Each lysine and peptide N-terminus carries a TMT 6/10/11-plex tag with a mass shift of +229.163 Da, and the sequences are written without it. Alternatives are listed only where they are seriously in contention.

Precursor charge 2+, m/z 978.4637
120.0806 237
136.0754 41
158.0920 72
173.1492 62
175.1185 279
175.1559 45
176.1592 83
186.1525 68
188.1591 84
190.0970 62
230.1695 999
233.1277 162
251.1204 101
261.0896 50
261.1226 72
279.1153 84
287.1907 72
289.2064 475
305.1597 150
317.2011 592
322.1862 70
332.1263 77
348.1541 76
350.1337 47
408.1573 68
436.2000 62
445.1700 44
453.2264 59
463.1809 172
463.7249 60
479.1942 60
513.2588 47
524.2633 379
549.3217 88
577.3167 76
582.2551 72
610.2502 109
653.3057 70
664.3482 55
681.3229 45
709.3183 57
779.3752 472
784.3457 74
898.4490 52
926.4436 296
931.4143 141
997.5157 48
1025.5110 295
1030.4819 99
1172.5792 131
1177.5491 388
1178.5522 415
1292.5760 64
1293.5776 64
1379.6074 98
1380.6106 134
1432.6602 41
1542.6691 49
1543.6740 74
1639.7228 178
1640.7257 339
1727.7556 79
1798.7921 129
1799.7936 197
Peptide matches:
1) SPYSDFVFMEAMFR - 0.99
Modifications: only the fixed ones
Chemical formula: C88[13C]4H131N18[15N]O24S2
Monoisotopic mass: 1954.9160 Da
Error: -1.6 ppm
From protein: NADH dehydrogenase [ubiquinone] 1 alpha subcomplex subunit 10, mitochondrial (ND-42, P91929)
Residues: 190-203
Protein's organism: Drosophila melanogaster
Explained peaks: 175.1185 y1, 322.1862 y2, 453.2264 y3, 524.2633 y4, 653.3057 y5, 784.3457 y6, 931.4143 y7, 1030.4819 y8, 1177.5491 y9, 1292.5760 y10, 1379.6074 y11, 1542.6691 y12, 1639.7228 y13, 317.2011 b1, 577.3167 b3, 664.3482 b4, 779.3752 b5, 926.4436 b6, 1025.5110 b7, 1172.5792 b8, 1432.6602 b10, 158.0920 y1-NH3, 305.1597 y2-NH3, 436.2000 y3-NH3, 289.2064 a1, 549.3217 a3, 898.4490 a6, 997.5157 a7, 233.1277 internal PY-CO, 251.1204 internal FM-CO, 261.0896 internal ME, 261.1226 internal PY, 279.1153 internal FM, 332.1263 internal MEA, 348.1541 internal PYS, 350.1337 internal SDF, 408.1573 internal FME, 463.1809 internal PYSD, 479.1942 internal FMEA, 610.2502 internal PYSDF, 709.3183 internal PYSDFV, 120.0806 imm F, 136.0754 imm Y, 230.1695 intact tag, 1178.5522 y9 isotope, 1293.5776 y10 isotope, 1380.6106 y11 isotope, 1543.6740 y12 isotope, 1640.7257 y13 isotope

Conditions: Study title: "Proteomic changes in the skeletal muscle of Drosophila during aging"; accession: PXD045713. This one is from Drosophila melanogaster. Experimental condition: run type: fraction series; strain: w1118; material: thorax (skeletal muscle), male; mixed conditions: age 1 week and 8 weeks; fraction: 3. Proteins were digested with trypsin. Measured on Orbitrap Fusion (HCD).